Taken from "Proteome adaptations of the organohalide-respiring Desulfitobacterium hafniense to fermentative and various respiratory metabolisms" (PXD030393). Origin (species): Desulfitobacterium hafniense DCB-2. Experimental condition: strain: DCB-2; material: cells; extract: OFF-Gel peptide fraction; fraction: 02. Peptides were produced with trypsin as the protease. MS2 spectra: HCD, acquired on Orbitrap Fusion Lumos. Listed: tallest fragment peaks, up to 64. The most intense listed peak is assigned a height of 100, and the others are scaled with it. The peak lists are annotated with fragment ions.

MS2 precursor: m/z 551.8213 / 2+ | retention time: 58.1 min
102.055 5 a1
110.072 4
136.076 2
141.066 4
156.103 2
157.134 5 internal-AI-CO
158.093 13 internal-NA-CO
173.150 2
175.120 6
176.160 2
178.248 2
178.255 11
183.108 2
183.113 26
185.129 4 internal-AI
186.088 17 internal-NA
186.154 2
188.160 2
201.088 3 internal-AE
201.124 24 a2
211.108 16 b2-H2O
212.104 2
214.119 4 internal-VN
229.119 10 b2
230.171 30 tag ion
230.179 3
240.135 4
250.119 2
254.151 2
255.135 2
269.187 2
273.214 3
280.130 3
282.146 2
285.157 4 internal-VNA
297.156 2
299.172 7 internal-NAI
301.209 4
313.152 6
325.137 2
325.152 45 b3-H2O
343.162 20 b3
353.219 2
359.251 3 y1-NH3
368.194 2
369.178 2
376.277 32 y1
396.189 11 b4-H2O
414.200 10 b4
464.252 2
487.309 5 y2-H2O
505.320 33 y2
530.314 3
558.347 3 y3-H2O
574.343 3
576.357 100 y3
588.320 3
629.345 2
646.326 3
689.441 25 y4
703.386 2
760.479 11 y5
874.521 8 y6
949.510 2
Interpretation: EVNAIAEK(tmt)
Reliability: confident, 99%
PTMs: a TMT 6/10/11-plex tag on K8
Elemental formula: C45[13C]4H84N11[15N]O16
Theoretical neutral mass: 1101.6233 Da
Error: +4.3 ppm
Cleavages seen: 6 of 7
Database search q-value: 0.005
From protein: Large ribosomal subunit protein bL17 (rplQ, B8G1Z5)
Residues: 39-46
Organism: Desulfitobacterium hafniense
Order taken from the database: E1-V2